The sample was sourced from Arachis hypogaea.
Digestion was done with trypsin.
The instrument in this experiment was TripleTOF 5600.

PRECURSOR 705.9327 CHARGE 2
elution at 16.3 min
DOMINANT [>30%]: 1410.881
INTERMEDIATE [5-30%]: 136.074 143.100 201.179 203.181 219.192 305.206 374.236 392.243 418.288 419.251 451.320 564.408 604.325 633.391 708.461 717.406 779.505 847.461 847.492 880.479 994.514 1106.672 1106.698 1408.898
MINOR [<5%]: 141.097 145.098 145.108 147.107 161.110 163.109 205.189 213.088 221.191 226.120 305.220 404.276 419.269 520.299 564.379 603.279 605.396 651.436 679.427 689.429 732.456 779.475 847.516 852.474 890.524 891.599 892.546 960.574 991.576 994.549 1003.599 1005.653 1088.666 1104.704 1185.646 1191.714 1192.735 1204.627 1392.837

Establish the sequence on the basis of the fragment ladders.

The precursor sits at m/z 705.9327 with charge 2+, so the neutral mass is 1409.851 Da.

With water plus a proton (19.018) as the starting point, the y ladder from the C-terminus reads:
y1 451.320: +432.302 = K(+304.21)
y2 564.408: +113.088 = L/I
y3 679.427: +115.019 = D
y5 891.599: +212.172 = a gap that may be L/I + V (this step gives no order)
Step from the final y ion to the whole peptide (MH+): 519.26 = a stretch that the mass alone does not identify

The b-ion series, read from the N-terminus, with a start of 1.007 (one proton):
b1 419.251: +418.244 = N with the terminal +304.21
b2 520.299: +101.048 = T
b3 633.391: +113.092 = L/I
b4 732.456: +99.065 = V
b5 847.492: +115.036 = D
b6 960.574: +113.082 = L/I
Subtract the last b ion from the whole peptide (MH+, less water): 432.27 = K(+304.21)

Match: (+304.21)-NTLVDLK(+304.21), calculated mass 1409.870 Da. These steps cannot tell L from I.

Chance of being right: 99%
Peak annotations:
mz,ion
419.25,b1
451.32,y1
520.30,b2
564.41,y2
605.40,a3
633.39,b3
679.43,y3
732.46,b4
847.49,b5
891.60,y5
960.57,b6
1410.88,prec